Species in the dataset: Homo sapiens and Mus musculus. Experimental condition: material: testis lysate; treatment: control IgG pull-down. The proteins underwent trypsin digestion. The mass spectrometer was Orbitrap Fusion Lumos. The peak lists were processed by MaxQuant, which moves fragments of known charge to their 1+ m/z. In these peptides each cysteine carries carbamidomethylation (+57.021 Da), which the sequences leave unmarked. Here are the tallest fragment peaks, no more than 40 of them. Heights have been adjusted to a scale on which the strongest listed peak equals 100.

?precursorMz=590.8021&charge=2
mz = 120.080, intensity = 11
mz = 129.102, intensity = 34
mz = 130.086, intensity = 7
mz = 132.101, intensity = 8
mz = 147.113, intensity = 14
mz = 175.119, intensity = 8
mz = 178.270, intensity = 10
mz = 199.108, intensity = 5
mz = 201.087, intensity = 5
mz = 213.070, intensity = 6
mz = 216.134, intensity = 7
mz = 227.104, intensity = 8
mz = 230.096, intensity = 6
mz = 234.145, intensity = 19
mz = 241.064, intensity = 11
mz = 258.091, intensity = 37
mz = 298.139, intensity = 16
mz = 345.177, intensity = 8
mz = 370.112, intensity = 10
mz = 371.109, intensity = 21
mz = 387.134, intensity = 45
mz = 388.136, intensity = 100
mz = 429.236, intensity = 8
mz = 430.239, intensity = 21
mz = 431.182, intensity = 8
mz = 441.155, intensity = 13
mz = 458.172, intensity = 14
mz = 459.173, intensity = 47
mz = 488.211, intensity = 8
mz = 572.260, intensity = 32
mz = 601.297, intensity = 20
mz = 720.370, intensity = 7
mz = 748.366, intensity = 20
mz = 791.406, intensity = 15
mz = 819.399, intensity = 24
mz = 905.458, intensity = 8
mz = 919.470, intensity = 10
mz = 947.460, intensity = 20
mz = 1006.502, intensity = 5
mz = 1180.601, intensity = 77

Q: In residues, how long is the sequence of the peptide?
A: It contains 10 residues.

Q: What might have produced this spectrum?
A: {"SRDEIFAQSK": "99%"}

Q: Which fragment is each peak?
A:
1180.601 → precursor
129.102 → y(1)-H2O
819.399 → b(7)
748.366 → b(6)
601.297 → b(5)
947.460 → b(8)
234.145 → y(2)
791.406 → a(7)
147.113 → y(1)
120.080 → immonium F
919.470 → y(8)-H2O
488.211 → b(4)
345.177 → y(3)-NH3
720.370 → a(6)
216.134 → y(2)-H2O
130.086 → y(1)-NH3

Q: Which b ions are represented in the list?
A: b4, b5, b6, b7 and b8.

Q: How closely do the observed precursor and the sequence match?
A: Theory gives m/z 590.8015; the error is then +1.1 ppm.

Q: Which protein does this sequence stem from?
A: Myosin-10 (MYH10, P35580, Homo sapiens), residues 1667 to 1676; number of other genes with the same peptide: 1.